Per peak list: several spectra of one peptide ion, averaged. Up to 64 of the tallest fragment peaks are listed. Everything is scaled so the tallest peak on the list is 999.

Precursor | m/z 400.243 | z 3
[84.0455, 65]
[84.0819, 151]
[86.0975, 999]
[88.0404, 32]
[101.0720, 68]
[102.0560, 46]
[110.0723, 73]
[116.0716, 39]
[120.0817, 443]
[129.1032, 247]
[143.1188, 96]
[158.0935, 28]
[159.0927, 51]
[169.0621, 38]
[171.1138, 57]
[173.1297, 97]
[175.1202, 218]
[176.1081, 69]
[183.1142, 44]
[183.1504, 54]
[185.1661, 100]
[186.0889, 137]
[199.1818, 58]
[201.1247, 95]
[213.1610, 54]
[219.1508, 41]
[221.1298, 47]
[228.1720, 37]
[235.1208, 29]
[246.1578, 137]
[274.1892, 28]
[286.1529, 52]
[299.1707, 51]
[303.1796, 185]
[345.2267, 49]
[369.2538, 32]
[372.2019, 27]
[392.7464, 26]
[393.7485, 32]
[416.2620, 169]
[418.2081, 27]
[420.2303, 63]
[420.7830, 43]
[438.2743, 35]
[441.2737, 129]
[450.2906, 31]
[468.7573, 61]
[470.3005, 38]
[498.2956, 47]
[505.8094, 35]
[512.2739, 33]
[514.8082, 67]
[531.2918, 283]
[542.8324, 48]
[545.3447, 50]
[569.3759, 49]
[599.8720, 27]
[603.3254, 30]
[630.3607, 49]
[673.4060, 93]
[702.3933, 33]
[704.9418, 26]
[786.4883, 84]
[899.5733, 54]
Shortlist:
#1 VKVLEVDLQR (confidence 99%)
Monoisotopic mass: 1197.7081 Da; Explained intensity: 45%; Protein: Protein YhgF (yhgF, P46837); Residues: 703-712
Labelled peaks: 175.1202 is y1; 303.1796 is y2; 416.2620 is y3; 531.2918 is y4; 630.3607 is y5; 228.1720 is b2; 158.0935 is y1-NH3; 286.1529 is y2-NH3; 599.8720 is prec(2+); 441.2737 is VLEV internal; 470.3005 is KVLE internal; 84.0455 is immonium E-H2O; 84.0819 is immonium K-NH3; 86.0975 is immonium L/I; 88.0404 is immonium D; 101.0720 is immonium Q; 102.0560 is immonium E

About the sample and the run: Species: Escherichia coli. The method of fragmentation was HCD.